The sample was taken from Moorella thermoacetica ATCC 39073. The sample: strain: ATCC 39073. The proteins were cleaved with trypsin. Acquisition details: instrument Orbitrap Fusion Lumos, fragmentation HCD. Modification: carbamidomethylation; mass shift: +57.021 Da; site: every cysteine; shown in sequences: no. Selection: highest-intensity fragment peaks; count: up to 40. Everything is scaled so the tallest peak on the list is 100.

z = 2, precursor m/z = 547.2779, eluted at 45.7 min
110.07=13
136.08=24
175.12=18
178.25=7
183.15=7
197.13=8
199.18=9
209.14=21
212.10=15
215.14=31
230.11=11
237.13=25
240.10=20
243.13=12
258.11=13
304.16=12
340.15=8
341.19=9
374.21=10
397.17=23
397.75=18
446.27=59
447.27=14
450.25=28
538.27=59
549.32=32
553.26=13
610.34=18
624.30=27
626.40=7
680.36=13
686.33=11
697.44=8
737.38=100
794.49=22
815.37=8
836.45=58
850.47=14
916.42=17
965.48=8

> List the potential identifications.
QEVGMVFQR
Estimated probability: 0.99
Alternative assignments: -

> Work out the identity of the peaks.
175.12 = y1; 230.11 = a2; 240.10 = b2-18; 258.11 = b2; 340.15 = b3-17; 397.17 = b4-17; 450.25 = y3; 538.27 = precursor-18(2+); 549.32 = y4; 680.36 = y5; 737.38 = y6; 836.45 = y7; 965.48 = y8
Likely co-fragmented peptide: HVPIYITEDMVGHK (3+, m/z 546.95): 237.13 = b2; 341.19 = y3; 447.27 = b4; 610.34 = b5; 686.33 = y6; 815.37 = y7; 916.42 = y8